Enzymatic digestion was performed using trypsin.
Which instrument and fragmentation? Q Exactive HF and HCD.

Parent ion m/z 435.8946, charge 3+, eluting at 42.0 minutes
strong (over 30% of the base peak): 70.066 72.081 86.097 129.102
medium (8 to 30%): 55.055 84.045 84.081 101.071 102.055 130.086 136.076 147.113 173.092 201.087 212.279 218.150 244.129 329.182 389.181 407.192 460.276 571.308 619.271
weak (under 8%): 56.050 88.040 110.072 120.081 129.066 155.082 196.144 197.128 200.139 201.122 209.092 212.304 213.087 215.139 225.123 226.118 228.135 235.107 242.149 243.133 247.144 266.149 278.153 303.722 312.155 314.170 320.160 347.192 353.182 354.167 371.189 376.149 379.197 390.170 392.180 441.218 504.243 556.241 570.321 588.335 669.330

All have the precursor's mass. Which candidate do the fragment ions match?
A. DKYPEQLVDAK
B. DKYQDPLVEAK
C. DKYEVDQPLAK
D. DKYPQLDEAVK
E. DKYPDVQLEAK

The answer is E. In terms of matched b and y ions, the counts are 5 for A, 5 for B, 4 for C, 4 for D and 9 for E.

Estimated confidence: 99%
Annotation: Imm-P = 70.066, Imm-V = 72.081, Imm-E-H2O = 84.045, Imm-K-NH3 = 84.081, Imm-L/I = 86.097, a1 = 88.040, Imm-Q = 101.071, Imm-E = 102.055, y1-H2O = 129.102, y1-NH3 = 130.086, Imm-Y = 136.076, y1 = 147.113, y2-H2O = 200.139, y2-NH3 = 201.122, int PD = 213.087, int LE-CO = 215.139, y2 = 218.150, int LE-H2O = 225.123, b2-H2O = 226.118, int VQ = 228.135, int QL = 242.149, int LE = 243.133, b2 = 244.129, int PDV = 312.155, y3-H2O = 329.182, y3 = 347.192, int QLE-H2O = 353.182, int QLE = 371.189, int YPD = 376.149, a3 = 379.197, b3-H2O = 389.181, b3-NH3 = 390.170, b3 = 407.192, y4 = 460.276, b4 = 504.243, y5-H2O = 570.321, y5-NH3 = 571.308, y5 = 588.335, b5 = 619.271
Probable second peptide in the scan: AELDYMK (2+, m/z 435.21): b2 = 201.087, y2 = 278.153, b3 = 314.170, y3 = 441.218, y4 = 556.241, y5 = 669.330